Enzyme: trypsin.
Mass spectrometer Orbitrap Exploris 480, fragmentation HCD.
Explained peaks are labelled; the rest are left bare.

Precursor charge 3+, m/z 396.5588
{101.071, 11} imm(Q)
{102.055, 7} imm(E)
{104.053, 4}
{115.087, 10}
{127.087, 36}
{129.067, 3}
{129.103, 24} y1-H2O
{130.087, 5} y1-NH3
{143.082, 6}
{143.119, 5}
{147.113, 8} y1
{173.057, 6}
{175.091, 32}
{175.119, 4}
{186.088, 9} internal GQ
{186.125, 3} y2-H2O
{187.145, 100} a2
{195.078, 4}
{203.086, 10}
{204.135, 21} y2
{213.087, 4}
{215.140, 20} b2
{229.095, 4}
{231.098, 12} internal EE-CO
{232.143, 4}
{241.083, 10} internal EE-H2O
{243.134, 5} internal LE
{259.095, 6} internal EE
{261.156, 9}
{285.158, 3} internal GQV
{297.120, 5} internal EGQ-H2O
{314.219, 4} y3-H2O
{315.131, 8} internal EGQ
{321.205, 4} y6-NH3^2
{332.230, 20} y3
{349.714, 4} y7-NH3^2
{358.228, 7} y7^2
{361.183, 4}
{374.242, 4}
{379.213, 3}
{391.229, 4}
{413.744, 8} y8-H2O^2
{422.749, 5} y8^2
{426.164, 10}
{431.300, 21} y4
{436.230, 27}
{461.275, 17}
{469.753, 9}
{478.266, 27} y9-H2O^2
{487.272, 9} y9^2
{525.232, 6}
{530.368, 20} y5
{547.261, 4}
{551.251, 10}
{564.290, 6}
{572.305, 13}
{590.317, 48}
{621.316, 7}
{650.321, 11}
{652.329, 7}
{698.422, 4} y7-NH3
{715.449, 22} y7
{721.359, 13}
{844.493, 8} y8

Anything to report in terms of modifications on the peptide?
No, there is none to report.

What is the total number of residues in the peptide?
The peptide is 11 residues long.

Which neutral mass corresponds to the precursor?
From (m/z − 1.00728) × 3 we get 1186.655 Da.

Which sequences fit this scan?
TLEEGQVVKGK
Chance of being right: 90%

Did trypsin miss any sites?
1, located after K9.